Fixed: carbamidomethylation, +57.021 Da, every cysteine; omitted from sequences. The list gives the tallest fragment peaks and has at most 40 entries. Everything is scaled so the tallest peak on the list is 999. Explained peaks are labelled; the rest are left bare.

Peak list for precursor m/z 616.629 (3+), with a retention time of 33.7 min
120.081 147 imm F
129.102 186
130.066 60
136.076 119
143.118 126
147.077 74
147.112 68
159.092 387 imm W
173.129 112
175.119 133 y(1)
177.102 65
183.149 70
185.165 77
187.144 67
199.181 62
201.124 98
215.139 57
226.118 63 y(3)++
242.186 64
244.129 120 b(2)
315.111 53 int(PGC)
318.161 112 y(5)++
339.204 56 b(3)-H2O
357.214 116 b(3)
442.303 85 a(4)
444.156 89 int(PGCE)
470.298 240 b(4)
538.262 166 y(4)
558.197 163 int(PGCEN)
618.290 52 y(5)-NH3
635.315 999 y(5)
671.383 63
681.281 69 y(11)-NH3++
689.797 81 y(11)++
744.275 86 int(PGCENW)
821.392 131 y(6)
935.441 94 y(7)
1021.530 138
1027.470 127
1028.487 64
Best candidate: KDIIPGCENWPSFER, high, 99%
Mods: only the fixed ones; Chemical formula: C82H122N22O25S; Calculated mass: 1846.8672 Da; Backbone bonds with an ion: 9 of 14; Neutral mass: 1846.865 Da; Termini: one end was not made by the enzyme

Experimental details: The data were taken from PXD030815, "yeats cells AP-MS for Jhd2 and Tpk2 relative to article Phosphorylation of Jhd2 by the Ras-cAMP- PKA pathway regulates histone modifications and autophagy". The specimen is from Saccharomyces cerevisiae. Sample conditions: material: affinity-purified protein complexes from cell lysate; medium: YPD rich medium; time: grown to OD600 1.0; extract: anti-FLAG or IgG bead affinity purification, on-bead trypsin digest. For digestion, trypsin was used. The instrument was Q Exactive HF, and the fragmentation method was HCD.